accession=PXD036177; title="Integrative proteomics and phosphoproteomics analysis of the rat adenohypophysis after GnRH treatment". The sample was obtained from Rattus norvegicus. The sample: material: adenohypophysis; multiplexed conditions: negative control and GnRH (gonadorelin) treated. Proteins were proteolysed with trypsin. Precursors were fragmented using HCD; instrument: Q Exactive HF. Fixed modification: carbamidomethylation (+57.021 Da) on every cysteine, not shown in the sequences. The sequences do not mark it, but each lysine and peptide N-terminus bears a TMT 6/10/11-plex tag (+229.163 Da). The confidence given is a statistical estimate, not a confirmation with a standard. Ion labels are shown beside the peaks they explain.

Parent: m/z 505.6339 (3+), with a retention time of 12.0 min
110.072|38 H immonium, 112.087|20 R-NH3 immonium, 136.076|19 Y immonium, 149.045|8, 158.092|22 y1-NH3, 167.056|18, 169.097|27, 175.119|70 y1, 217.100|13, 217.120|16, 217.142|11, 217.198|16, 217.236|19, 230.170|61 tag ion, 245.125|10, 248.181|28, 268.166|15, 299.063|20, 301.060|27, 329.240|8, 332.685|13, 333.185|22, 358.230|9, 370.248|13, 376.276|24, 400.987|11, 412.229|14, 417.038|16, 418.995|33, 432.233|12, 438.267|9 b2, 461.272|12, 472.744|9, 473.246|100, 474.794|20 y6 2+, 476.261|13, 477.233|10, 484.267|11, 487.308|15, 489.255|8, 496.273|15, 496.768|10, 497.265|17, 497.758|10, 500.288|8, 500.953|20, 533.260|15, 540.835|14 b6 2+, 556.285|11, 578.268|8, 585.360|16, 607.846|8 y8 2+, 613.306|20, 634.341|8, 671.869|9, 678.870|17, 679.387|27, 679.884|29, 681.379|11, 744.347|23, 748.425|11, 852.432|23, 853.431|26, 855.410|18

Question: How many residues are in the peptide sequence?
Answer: 9 residues in total.

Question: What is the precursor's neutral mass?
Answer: A neutral mass of 1513.880 Da follows from (m/z − 1.00728) × 3.

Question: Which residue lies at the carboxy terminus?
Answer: R, that is, arginine.

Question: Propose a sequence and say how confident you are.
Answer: AHEGVKPYR - 0.98